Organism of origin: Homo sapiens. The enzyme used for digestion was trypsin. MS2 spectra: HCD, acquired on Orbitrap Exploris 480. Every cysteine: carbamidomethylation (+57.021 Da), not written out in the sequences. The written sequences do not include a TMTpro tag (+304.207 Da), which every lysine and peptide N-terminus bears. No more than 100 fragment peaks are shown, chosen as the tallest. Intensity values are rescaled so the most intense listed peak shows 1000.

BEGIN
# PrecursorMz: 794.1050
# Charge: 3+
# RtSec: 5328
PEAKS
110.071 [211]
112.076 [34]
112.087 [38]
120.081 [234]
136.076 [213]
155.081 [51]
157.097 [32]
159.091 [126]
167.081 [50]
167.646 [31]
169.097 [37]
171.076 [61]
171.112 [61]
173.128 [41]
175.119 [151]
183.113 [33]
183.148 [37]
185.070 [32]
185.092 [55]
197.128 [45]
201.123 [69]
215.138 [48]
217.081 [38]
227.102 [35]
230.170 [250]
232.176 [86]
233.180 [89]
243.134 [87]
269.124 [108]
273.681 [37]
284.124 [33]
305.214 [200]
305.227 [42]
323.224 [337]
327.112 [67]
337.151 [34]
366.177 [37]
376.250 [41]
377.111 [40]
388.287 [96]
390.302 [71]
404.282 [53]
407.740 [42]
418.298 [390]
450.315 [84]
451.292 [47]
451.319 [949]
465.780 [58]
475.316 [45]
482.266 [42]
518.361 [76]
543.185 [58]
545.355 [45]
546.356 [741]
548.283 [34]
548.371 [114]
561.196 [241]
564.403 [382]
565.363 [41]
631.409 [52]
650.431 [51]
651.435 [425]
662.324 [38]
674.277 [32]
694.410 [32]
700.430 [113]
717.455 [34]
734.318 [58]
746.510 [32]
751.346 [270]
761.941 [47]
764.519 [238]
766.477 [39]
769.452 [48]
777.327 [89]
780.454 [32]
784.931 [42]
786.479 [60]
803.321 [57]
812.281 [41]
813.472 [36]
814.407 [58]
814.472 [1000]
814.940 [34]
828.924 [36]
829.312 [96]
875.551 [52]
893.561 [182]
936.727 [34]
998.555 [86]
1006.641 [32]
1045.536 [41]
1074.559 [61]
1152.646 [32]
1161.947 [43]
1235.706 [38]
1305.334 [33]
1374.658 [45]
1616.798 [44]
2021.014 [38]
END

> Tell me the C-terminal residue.
The residue is lysine (K).

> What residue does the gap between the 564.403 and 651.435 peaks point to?
Delta = 87.032; match: serine (S) (residue mass 87.032).

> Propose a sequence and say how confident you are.
IQPGNPSCTDLELSLK
Probability correct: 99%

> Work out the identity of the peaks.
451.319	y1 +K
564.403	y2 +L
651.435	y3 +S
764.519	y4 +L
893.561	y5 +E
1006.641	y6 +L
418.298	b1 +I
546.356	b2 +Q
700.430	b4 +PG
814.472	b5 +N
998.555	b7 +PS
1374.658	b10 +CTD
1616.798	b12 +LE
746.510	y4-H2O
875.551	y5-H2O
390.302	a1
518.361	a2
786.479	a5
155.081	int PG
157.097	int PS-CO
167.081	int PS-H2O
173.128	int LS-CO
183.113	int LS-H2O
185.092	int PS
201.123	int LS
215.138	int LE-CO
217.081	int TD
243.134	int LE
269.124	int PGN
366.177	int PGNP
377.111	int CTD
561.196	int PSCTD
674.277	int PSCTDL
305.214	whole tag

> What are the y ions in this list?
y1, y2, y3, y4, y5 and y6.

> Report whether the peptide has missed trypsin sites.
Missed sites: 0.

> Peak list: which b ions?
b1, b2, b4, b5, b7, b10 and b12.

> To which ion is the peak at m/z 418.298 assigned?
m/z 418.298 is assigned as b1, that is, the first residue (I), charge 1+.